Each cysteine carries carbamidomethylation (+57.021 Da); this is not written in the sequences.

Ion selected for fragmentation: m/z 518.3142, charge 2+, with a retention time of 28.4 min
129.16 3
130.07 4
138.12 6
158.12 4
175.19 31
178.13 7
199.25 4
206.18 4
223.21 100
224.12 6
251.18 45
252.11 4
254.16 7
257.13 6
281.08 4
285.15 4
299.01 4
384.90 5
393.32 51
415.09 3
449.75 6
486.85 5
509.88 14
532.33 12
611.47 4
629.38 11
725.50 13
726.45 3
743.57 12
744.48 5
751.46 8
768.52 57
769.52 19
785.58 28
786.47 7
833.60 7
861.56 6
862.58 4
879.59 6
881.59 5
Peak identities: 175.19 -> y1 +R, 532.33 -> y4 +PIF, 785.58 -> y6 +PR, 393.32 -> y6²⁺, 251.18 -> b2 +HI, 861.56 -> b7, 158.12 -> y1-NH3, 768.52 -> y6-NH3, 881.59 -> y7-NH3, 223.21 -> a2, 833.60 -> a7, 769.52 -> y6-NH3+i, 786.47 -> y6+i, 862.58 -> b7+i
Rank 1: HIPRPIFR (confidence 98%)
Mods: none
Monoisotopic mass: 1034.6138 Da
Error: +0.1 ppm
Backbone bonds with an ion: 3 of 7
Neutral mass: 1034.614 Da
Order not shown by the fragments: H1-I2, P3-R4, P5-F7

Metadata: Sample species: Mycolicibacterium smegmatis. Conditions of this sample: material: whole cells; medium: Middlebrook 7H9; time: mid-exponential phase (OD600 0.8); genotype: wild type. Protein cleavage by trypsin. The spectra were recorded on Orbitrap Fusion. Fragment masses are of low resolution, good to about 0.5 m/z.